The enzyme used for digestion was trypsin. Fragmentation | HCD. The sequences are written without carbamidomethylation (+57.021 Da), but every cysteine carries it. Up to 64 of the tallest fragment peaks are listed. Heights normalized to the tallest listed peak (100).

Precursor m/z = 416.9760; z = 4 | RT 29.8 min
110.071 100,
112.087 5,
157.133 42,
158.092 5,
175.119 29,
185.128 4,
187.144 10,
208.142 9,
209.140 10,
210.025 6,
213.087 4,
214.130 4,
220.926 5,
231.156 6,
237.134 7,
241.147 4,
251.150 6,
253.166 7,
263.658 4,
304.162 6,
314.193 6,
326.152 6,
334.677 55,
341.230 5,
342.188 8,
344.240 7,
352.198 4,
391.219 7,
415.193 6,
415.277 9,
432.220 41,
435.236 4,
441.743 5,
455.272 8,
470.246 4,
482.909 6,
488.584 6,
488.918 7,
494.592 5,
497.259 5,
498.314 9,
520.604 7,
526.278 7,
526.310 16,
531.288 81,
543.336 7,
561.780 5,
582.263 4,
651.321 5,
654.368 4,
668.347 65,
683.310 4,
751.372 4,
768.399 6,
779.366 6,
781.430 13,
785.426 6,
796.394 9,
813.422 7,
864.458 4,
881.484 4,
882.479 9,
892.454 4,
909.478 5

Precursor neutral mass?
Using (m/z − 1.00728) × 4, the mass is 1663.875 Da.

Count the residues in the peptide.
The peptide is 14 residues long.

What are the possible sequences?
AIRGQQETLHVQER (0.99)

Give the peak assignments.
175.119: y1 +R; 304.162: y2 +E; 432.220: y3 +Q; 531.288: y4 +V; 668.347: y5 +H; 334.677: y5++; 781.430: y6 +L; 391.219: y6++; 882.479: y7 +T; 441.743: y7++; 185.128: b2 +AI; 341.230: b3 +R; 526.310: b5 +GQ; 263.658: b5++; 654.368: b6 +Q; 158.092: y1-NH3; 415.193: y3-NH3; 651.321: y5-NH3; 497.259: y8-H2O++; 561.780: y9-NH3++; 157.133: a2; 498.314: a5; 209.140: int. HV-CO; 214.130: int. RG; 237.134: int. HV; 251.150: int. LH; 342.188: int. RGQ; 352.198: int. TLH; 455.272: int. IRGQ; 470.246: int. RGQQ; 110.071: imm H; 112.087: imm R-NH3